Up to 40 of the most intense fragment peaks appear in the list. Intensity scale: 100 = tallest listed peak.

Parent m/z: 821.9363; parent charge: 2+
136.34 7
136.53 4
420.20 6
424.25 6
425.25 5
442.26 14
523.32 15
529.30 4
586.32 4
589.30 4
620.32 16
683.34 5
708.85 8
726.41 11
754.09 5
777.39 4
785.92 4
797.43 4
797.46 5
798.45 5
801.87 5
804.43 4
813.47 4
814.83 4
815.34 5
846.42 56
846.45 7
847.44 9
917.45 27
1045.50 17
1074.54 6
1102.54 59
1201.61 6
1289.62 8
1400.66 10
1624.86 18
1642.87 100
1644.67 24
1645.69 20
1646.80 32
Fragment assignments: 420.20 -> y3, 424.25 -> b4-H2O, 425.25 -> b4-NH3, 442.26 -> b4, 523.32 -> b5-H2O, 620.32 -> y5, 708.85 -> y13²⁺, 726.41 -> b7, 797.46 -> b8, 846.42 -> y7, 917.45 -> y8, 1045.50 -> y9, 1102.54 -> y10, 1201.61 -> y11
Assignment: LLQSVGQAPESISE(+57.02)K
Confidence: medium, 70%
Measured neutral mass: 1641.858 Da

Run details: Organism: Mus musculus. The sample: material: sperm; genotype: wild type; extract: urea lysate, trypsin digest. Proteolysis: trypsin. Note that the instrument was timsTOF Pro.